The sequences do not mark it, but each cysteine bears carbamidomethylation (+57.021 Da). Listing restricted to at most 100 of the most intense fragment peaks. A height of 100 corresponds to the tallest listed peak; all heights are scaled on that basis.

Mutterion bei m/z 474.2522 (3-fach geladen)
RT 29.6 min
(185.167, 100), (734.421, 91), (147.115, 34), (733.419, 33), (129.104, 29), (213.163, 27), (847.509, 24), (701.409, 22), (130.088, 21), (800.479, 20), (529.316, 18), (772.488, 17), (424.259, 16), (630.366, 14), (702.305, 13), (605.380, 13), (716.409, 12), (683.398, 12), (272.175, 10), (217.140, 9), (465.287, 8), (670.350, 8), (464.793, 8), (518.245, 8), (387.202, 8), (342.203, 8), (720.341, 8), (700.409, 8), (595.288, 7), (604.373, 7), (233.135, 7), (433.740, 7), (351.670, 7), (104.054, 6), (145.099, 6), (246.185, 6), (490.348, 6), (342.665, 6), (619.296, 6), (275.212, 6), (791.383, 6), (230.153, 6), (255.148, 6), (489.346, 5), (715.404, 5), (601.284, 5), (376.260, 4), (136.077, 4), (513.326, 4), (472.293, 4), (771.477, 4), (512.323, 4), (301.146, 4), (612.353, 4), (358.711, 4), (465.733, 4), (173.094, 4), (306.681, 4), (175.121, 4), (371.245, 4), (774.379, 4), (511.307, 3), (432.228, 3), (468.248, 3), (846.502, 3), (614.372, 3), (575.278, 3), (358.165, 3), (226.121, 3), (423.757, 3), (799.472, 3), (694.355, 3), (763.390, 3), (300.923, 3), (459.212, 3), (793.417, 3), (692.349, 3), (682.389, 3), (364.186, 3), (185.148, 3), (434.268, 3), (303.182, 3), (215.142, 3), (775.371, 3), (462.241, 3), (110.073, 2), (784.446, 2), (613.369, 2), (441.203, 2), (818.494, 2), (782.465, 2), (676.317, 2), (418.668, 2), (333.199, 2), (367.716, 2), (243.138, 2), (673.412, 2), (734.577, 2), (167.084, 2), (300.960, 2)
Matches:
  RTEMTTATGTVPR	99%
Modified residues: none; Formula: C57H101N19O21S; Calculated monoisotopic mass: 1419.7140 Da; Precursor mass error: +14.6 ppm; Matched intensity: 21%; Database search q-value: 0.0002; From protein: Penicillin-binding protein 2 (RAK27_06290, A0AAW9K055); Residues: 54-66; Organism: Carnobacterium maltaromaticum; Stretches of unproven order: R1-E3
Peak annotations: y1 175.121 | y2 272.175 | y3 371.245 | y4 472.293 | y5 529.316 | y6 630.366 | y7 701.409 | b3 387.202 | b4 518.245 | b5 619.296 | b6 720.341 | b7 791.383 | y2-NH3 255.148 | y5-H2O 511.307 | y6-H2O 612.353 | y6-H2O++ 306.681 | y7-H2O 683.398 | y7-H2O++ 342.203 | y8-H2O 784.446 | b5-H2O 601.284 | b5-H2O++ 301.146 | b6-H2O++ 351.670 | a6 692.349 | a7 763.390 | precursor-H2O+++ 468.248 | imm(M) 104.054
Probably mixed in: RLIETSVK [z=2] - y1 147.115 | y2 246.185 | y4 434.268 | b4 512.323 | b6 700.409 | b7 799.472

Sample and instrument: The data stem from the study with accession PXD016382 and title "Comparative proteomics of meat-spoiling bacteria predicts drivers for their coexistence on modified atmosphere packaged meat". Recorded for this sample: material: bacterial cells; medium: meat simulation medium; time: exponential growth phase. Cleavage enzyme: trypsin. Fragmentation by HCD; spectra measured on Q Exactive HF-X.